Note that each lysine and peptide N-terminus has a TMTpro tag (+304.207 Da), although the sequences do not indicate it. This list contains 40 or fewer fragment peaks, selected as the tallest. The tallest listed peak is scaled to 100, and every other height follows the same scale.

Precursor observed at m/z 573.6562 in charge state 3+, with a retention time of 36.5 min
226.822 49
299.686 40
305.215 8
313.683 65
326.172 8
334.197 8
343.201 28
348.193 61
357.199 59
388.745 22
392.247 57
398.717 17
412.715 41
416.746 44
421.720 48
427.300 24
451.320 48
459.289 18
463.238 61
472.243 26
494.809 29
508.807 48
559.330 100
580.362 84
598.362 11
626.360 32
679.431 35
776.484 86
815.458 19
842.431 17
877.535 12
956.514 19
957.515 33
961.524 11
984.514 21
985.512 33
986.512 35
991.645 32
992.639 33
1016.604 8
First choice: SPHSETPVEK (very strong, 99%)
Elemental formula: C63[13C]14H125N15[15N]4O24; Calculated monoisotopic mass: 1717.9496 Da; Precursor mass error: -1.6 ppm; Backbone bonds with an ion: 8 of 9; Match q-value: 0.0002; Protein match: CBS domain-containing protein (Bd3203, Q6MIF6); Stretches of unproven order: P2-H3
Interpreted peaks:
226.822 49 ?
299.686 40 ?
305.215 8 whole tag
313.683 65 b3++
326.172 8 int(PVE)
334.197 8 ?
343.201 28 ?
348.193 61 b4-H2O++
357.199 59 b4++
388.745 22 y4++
392.247 57 b1
398.717 17 ?
412.715 41 b5-H2O++
416.746 44 ?
421.720 48 b5++
427.300 24 ?
451.320 48 y1
459.289 18 ?
463.238 61 b6-H2O++
472.243 26 b6++
494.809 29 ?
508.807 48 ?
559.330 100 ?
580.362 84 y2
598.362 11 a3
626.360 32 b3
679.431 35 y3
776.484 86 y4
815.458 19 ?
842.431 17 b5
877.535 12 y5
956.514 19 ?
957.515 33 ?
961.524 11 ?
984.514 21 ?
985.512 33 ?
986.512 35 ?
991.645 32 ?
992.639 33 ?
1016.604 8 ?

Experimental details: Sample source (organism): Bdellovibrio bacteriovorus HD100. The sample: strain: HD100 and K-12 MG1655; material: cell pellet; genotype: wild type; medium: Ca/HEPES buffer. The sample was digested using trypsin. Mass spectrometer used: Orbitrap Fusion Lumos.